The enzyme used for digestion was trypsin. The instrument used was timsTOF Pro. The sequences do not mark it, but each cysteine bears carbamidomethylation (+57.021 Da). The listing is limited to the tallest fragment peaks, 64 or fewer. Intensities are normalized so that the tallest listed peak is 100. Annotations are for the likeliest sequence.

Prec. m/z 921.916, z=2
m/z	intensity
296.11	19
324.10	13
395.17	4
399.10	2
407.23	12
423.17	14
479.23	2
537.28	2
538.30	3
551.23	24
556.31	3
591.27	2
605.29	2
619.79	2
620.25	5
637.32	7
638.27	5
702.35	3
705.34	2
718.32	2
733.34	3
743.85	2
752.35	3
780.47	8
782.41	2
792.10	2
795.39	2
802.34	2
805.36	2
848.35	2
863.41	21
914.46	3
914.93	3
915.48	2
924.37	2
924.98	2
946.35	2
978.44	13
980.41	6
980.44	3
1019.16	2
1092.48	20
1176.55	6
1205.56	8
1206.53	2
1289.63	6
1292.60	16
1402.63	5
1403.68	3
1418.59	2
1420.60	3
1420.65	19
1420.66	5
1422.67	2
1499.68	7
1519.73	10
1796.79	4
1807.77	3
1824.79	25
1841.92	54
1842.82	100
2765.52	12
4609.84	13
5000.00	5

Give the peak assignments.
y3 +PYK: 407.23
y5 +TE: 637.32
y7 +PE: 863.41
y8 +D: 978.44
y9 +N: 1092.48
y10 +L: 1205.56
y11 +S: 1292.60
y12 +Q: 1420.66
y13 +V: 1519.73
b2 +CY: 324.10
b3 +V: 423.17
b4 +Q: 551.23
b5 +S: 638.27
b8 +LND: 980.41
y12-H2O: 1402.63
b5-H2O: 620.25
b6-H2O: 733.34
b12-H2O: 1418.59
a2: 296.11
a3: 395.17
precursor: 1842.82

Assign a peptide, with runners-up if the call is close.
CYVQSLNDPETEPYK (0.99)

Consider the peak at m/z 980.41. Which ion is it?
Ion: b8. m/z: 980.41. Corresponds to the first 8 residues (CYVQSLND), charge 1+.